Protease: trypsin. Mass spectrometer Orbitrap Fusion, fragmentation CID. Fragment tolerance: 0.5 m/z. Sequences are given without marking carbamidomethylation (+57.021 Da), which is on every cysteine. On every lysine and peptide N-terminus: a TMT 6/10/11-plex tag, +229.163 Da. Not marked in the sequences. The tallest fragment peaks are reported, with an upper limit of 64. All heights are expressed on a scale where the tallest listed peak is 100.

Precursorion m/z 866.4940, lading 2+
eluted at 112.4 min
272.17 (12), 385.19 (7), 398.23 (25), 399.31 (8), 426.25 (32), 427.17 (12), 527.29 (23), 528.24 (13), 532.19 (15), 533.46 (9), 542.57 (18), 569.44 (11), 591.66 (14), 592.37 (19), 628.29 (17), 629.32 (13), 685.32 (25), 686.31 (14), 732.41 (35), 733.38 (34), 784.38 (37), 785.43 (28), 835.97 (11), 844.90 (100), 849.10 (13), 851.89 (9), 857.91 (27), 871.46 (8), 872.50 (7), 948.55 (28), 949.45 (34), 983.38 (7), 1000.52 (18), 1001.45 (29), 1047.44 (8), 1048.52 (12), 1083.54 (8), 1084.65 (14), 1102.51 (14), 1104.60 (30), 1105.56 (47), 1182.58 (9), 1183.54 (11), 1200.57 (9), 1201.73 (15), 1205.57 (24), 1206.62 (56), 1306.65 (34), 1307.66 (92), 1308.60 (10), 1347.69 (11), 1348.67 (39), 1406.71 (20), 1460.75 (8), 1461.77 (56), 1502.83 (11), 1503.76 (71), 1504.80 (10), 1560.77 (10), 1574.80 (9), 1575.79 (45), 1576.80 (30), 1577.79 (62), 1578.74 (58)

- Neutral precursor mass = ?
  Taking the proton mass 1.00728 off the m/z and then multiplying by 2 gives 1730.973 Da.

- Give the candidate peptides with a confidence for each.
  PVTTGVSETVFLPR - 0.99

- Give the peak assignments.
  b6 at 784.38 | y6 at 732.41 | y12 at 1306.65 | b2 at 426.25 | y10 at 1104.60 | y8 at 948.55 | a2 at 398.23 | b5 at 685.32 | y11 at 1205.57 | b3 at 527.29 | b8 at 1000.52 | b4 at 628.29 | y4 at 532.19 | b5 iso1 at 686.31 | b2 iso1 at 427.17 | y2 at 272.17 | b11 at 1347.69 | b10-H2O at 1182.58 | b10 at 1200.57 | y9 at 1047.44 | b7 at 871.46 | b12 at 1460.75 | b9-H2O at 1083.54 | b8-NH3 at 983.38 | y3 at 385.19

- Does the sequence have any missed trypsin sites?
  No site was missed.

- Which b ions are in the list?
  b2, b3, b4, b5, b6, b7, b8, b10, b11 and b12.

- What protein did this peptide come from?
  HLA class II histocompatibility antigen, DR alpha chain (HLA-DRA, P01903), residues 152 to 165.

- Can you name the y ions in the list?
  y2, y3, y4, y6, y8, y9, y10, y11 and y12.